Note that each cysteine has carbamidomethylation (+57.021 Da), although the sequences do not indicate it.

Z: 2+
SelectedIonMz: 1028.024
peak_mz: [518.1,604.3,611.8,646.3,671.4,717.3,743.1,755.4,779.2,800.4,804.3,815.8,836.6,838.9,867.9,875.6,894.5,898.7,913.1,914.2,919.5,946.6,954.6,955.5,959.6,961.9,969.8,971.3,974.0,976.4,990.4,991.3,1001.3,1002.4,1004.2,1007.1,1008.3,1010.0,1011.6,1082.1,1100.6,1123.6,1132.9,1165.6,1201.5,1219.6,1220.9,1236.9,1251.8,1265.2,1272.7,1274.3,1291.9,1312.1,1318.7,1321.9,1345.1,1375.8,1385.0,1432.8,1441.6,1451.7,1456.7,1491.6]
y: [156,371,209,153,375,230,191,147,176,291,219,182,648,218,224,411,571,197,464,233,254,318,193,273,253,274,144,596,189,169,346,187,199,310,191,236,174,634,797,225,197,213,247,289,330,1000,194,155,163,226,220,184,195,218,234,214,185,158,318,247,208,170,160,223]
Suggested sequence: ELM[+15.9949]AYLVSLQSSLSDINR - 90%
Share of listed intensity explained: 15%; Neutral mass: 2054.033 Da
Assigned peaks: y11 at 1219.6 | b7 at 836.6 | y5 at 604.3 | y12 at 1318.7 | y6 at 717.3 | b13 at 1451.7

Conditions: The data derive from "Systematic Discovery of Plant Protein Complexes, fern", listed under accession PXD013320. Source organism: Ceratopteris richardii. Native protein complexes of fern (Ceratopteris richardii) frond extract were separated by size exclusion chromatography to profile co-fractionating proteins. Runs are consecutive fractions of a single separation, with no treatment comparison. Sample conditions: run type: fraction series; material: frond extract; extract: native extract, size exclusion chromatography. Peptides were produced with trypsin as the protease. The instrument was Orbitrap Fusion. Low-resolution MS/MS; allow 0.5 m/z on fragment masses.